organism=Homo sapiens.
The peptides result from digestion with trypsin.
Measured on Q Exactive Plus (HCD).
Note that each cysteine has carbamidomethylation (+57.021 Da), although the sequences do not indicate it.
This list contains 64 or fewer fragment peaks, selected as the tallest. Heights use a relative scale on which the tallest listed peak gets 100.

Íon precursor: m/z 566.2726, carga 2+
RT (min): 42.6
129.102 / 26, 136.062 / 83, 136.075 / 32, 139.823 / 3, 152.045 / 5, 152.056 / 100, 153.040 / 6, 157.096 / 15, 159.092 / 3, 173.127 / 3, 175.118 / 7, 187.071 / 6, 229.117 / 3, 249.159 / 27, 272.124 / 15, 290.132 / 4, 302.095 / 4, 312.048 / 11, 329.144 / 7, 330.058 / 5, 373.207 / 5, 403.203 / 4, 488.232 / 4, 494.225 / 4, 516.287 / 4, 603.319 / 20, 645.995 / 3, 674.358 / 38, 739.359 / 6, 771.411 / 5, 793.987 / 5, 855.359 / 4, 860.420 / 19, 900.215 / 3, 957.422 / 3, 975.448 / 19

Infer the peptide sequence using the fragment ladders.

The precursor ion at m/z 566.2726 carries charge 2+, so its neutral mass is 1130.531 Da.

Here is the y series, read from the C-terminus and starting from water plus a proton (19.018):
y1 175.118: +156.100 = R
y3 403.203: +228.085 = possibly M + P, or N + N (order not shown)
y4 516.287: +113.084 = L/I
y5 603.319: +87.032 = S
y6 674.358: +71.039 = A
y? 860.420: +186.062 = possibly W, or A + D, or E + G (order not shown)
y? 975.448: +115.028 = D
Going from the last y ion to the whole peptide (MH+): 156.09 = possibly R, or G + V (order not shown)

In the b series, reading runs from the N-terminus and begins at a proton (1.007):
b? 157.096: +156.089 = possibly R, or G + V (order not shown)
b? 272.124: +115.028 = D
b? 329.144: +57.020 = G
b? 957.422: +628.278 = a stretch that the mass alone does not identify
Taking water and the last b ion from MH+ leaves 156.11 = R

Given the precursor mass, the b ion at 329.144 and the y ion at 674.358 break bonds that are 129.04 apart: E

Putting the steps together: <156.089>DGEASL<228.085>R. This is not a full sequence. L is written for L/I.

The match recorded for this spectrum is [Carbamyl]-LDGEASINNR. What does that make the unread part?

The gap of 156.089 is [Carbamyl]-L, calculated 156.090.
The gap of 228.085 is NN, calculated 228.086.
Calculated mass 1130.532 Da; observed 1130.531 Da.

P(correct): 0.85
Annotated peaks: a1 129.102 | b1 157.096 | y1 175.118 | b2 272.124 | DGE internal 302.095 | b3 329.144 | y3 403.203 | y9^2 488.232 | y4 516.287 | y5 603.319 | y6 674.358 | y8 860.420 | b9 957.422 | y9 975.448